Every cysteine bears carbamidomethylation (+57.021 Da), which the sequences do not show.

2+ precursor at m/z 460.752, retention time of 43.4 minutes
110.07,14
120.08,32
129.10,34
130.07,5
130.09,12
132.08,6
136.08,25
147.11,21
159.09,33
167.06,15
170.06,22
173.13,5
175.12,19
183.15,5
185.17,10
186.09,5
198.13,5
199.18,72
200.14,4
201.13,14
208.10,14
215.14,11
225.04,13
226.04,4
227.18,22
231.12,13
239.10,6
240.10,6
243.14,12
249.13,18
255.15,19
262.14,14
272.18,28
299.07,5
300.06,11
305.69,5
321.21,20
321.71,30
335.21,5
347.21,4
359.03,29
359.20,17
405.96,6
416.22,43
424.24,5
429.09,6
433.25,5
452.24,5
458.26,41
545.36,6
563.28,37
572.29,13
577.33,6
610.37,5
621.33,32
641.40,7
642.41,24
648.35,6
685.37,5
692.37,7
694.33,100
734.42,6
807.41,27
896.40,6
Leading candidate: IIMFGPDK
Posterior probability: 0.99
Alternative assignments: nothing close
Mods: none | Molecular formula: C43H69N9O11S | Share of listed intensity explained: 41% | Protein match: Calmegin (CLGN, O14967) | Protein positions: 177-184 | Protein's organism: Homo sapiens | Residues whose order the peaks leave open: none
Ions assigned:
110.07,14 ?
120.08,32 F immonium
129.10,34 y1-18
130.07,5 ?
130.09,12 y1-17
132.08,6 ?
136.08,25 ?
147.11,21 y1
159.09,33 ?
167.06,15 ?
170.06,22 ?
173.13,5 ?
175.12,19 ?
183.15,5 ?
185.17,10 ?
186.09,5 ?
198.13,5 ?
199.18,72 a2
200.14,4 ?
201.13,14 ?
208.10,14 ?
215.14,11 ?
225.04,13 ?
226.04,4 ?
227.18,22 b2
231.12,13 ?
239.10,6 ?
240.10,6 ?
243.14,12 ?
249.13,18 ?
255.15,19 ?
262.14,14 y2
272.18,28 ?
299.07,5 ?
300.06,11 ?
305.69,5 ?
321.21,20 ?
321.71,30 ?
335.21,5 ?
347.21,4 ?
359.03,29 ?
359.20,17 y3
405.96,6 ?
416.22,43 y4
424.24,5 ?
429.09,6 ?
433.25,5 ?
452.24,5 parent-17(2+)
458.26,41 ?
545.36,6 ?
563.28,37 y5
572.29,13 ?
577.33,6 ?
610.37,5 ?
621.33,32 ?
641.40,7 ?
642.41,24 ?
648.35,6 ?
685.37,5 ?
692.37,7 ?
694.33,100 y6
734.42,6 ?
807.41,27 y7
896.40,6 ?

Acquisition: Material from Homo sapiens was analysed. Fragmentation mode: HCD.